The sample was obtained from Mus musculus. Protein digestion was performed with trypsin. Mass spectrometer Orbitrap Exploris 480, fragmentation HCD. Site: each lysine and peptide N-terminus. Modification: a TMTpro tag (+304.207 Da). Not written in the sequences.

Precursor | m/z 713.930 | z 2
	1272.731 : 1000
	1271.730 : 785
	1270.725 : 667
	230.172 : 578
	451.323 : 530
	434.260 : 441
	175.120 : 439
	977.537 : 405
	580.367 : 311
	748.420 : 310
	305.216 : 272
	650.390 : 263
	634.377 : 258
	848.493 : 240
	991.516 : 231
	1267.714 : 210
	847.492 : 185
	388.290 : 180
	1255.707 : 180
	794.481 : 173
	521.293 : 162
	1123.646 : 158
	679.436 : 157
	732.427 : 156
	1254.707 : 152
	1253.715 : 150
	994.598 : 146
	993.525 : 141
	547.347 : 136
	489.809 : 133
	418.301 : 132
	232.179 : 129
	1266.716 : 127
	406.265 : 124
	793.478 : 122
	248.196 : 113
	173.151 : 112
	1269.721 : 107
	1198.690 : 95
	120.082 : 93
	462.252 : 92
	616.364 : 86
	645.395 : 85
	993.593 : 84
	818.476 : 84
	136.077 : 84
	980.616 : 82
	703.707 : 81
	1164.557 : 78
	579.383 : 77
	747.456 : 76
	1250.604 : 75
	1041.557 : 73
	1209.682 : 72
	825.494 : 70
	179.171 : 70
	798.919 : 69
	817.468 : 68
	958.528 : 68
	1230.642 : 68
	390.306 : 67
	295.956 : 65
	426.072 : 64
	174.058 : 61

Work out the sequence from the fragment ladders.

The precursor at m/z 713.930, charge 2+, has a neutral mass of 1425.845 Da.

y ions, from the C-terminus, starting at water plus a proton (19.018):
y1 451.323: +432.305 = K(+304.21)
y2 580.367: +129.044 = E
y3 679.436: +99.069 = V
y4 793.478: +114.042 = N
y6 993.593: +200.115 = possibly L/I + S, or T + V
From the last y ion to the whole peptide (MH+): 433.26 = E with the terminal +304.21

b series, reading in from the N-terminus, initial value a proton (1.007):
b1 434.260: +433.253 = E with the terminal +304.21
b2 521.293: +87.033 = S
b3 634.377: +113.084 = L/I
b4 748.420: +114.043 = N
b5 847.492: +99.072 = V
MH+ less water exceeds the last b ion by 561.35, corresponding to possibly E + K(+304.21)

This spectrum was matched to ESLNVEK, which has a computed mass of 1425.832 Da. The steps do not tell L from I, so the letters chosen there are not shown by the ladders.

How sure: confident
Peak identities:
ion	m/z
whole tag	305.22
a1	406.27
b1	434.26
y1	451.32
b2	521.29
y2	580.37
b3-H2O	616.36
b3	634.38
y3	679.44
b4	748.42
y4	793.48
b5	847.49
b6-H2O	958.53
y6	993.59